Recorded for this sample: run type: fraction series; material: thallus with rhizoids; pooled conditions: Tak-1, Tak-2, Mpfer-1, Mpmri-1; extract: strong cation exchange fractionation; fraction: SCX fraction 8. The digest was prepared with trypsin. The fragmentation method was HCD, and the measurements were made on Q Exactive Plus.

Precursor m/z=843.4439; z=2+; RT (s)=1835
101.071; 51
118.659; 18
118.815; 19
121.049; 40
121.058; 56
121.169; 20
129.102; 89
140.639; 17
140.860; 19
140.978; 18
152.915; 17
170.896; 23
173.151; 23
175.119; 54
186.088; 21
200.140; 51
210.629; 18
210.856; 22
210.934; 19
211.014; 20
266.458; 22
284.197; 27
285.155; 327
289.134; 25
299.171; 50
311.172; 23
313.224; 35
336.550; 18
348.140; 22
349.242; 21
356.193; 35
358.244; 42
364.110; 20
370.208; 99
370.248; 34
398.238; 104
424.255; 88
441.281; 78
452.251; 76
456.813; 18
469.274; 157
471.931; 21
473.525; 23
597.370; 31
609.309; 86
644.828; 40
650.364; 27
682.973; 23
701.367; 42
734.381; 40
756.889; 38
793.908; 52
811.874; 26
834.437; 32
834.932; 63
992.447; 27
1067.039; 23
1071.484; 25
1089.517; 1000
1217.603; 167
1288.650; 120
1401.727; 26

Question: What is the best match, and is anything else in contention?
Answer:
1. VGQLAKPEESSGQTVR (0.99)

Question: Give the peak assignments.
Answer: imm Q at 101.07, a2+ at 129.10, y1+ at 175.12, int. GQ at 186.09, int. AK at 200.14, b3+ at 285.16, int. GQL at 299.17, int. LAK at 313.22, int. GQLA at 370.21, b4+ at 398.24, a5+ at 441.28, b5-NH3+ at 452.25, b5+ at 469.27, b6+ at 597.37, y11++ at 609.31, y12++ at 644.83, y13++ at 701.37, y7+ at 734.38, y14-NH3++ at 756.89, y15++ at 793.91, prec-H2O++ at 834.44, prec-NH3++ at 834.93, y9+ at 992.45, y10+ at 1089.52, y11+ at 1217.60, y12+ at 1288.65, y13+ at 1401.73